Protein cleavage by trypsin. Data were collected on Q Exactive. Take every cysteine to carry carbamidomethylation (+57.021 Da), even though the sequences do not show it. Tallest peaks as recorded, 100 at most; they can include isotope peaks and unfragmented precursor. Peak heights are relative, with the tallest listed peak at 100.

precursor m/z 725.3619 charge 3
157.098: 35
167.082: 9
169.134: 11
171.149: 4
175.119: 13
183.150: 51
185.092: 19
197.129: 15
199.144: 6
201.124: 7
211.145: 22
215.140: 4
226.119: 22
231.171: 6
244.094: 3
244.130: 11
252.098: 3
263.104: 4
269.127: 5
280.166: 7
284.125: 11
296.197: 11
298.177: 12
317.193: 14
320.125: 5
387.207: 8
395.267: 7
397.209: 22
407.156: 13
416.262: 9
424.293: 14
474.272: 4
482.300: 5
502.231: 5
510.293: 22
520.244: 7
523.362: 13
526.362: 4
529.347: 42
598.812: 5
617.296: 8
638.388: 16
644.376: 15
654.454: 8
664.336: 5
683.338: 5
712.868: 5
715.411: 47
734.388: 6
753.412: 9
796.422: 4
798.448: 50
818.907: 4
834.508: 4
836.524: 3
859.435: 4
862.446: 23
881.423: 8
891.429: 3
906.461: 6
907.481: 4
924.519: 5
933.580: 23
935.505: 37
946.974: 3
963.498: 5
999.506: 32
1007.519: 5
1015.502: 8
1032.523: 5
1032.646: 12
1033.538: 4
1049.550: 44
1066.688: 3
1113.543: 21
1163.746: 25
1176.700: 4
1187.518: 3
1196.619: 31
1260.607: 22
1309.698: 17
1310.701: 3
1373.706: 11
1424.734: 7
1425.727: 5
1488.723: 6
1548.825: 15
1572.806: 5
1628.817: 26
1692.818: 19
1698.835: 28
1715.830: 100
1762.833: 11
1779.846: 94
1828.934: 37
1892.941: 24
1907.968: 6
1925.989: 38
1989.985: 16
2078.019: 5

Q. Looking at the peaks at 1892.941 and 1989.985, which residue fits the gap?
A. The spacing comes out at 97.044. That corresponds to proline (P), residue mass 97.053.

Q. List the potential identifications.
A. PSPLSGFDLFNHM(ox)ADIVAAR, 99%

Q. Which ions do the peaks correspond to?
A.
| m/z | ion |
|---|---|
| 175.119 | y1+ +R |
| 317.193 | y3+ +AA |
| 416.262 | y4+ +V |
| 529.347 | y5+ +I |
| 644.376 | y6+ +D |
| 715.411 | y7+ +A |
| 862.446 | y8+ +M(ox) |
| 999.506 | y9+ +H |
| 1113.543 | y10+ +N |
| 1260.607 | y11+ +F |
| 1373.706 | y12+ +L |
| 1488.723 | y13+ +D |
| 1692.818 | y15+ +GF |
| 1779.846 | y16+ +S |
| 1892.941 | y17+ +L |
| 946.974 | y17++ |
| 1989.985 | y18+ +P |
| 185.092 | b2+ +PS |
| 798.448 | y8-CH4SO+ |
| 935.505 | y9-CH4SO+ |
| 1049.550 | y10-CH4SO+ |
| 1196.619 | y11-CH4SO+ |
| 1309.698 | y12-CH4SO+ |
| 1424.734 | y13-CH4SO+ |
| 1628.817 | y15-CH4SO+ |
| 1762.833 | y16-NH3+ |
| 881.423 | y16-H2O++ |
| 1828.934 | y17-CH4SO+ |
| 1925.989 | y18-CH4SO+ |
| 167.082 | b2-H2O+ |
| 157.098 | a2+ |
| 280.166 | internal-SPL-H2O |
| 298.177 | internal-SPL |
| 320.125 | internal-GFD |
| 407.156 | internal-SGFD |
| 617.296 | internal-PLSGFD |
| 1310.701 | y12-CH4SO+ M+1 |
| 1425.727 | y13-CH4SO+ M+1 |

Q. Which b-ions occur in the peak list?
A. b2.

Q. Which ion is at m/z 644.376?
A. Ion y6+ is the peak at m/z 644.376: the last 6 residues (DIVAAR), charge 1+.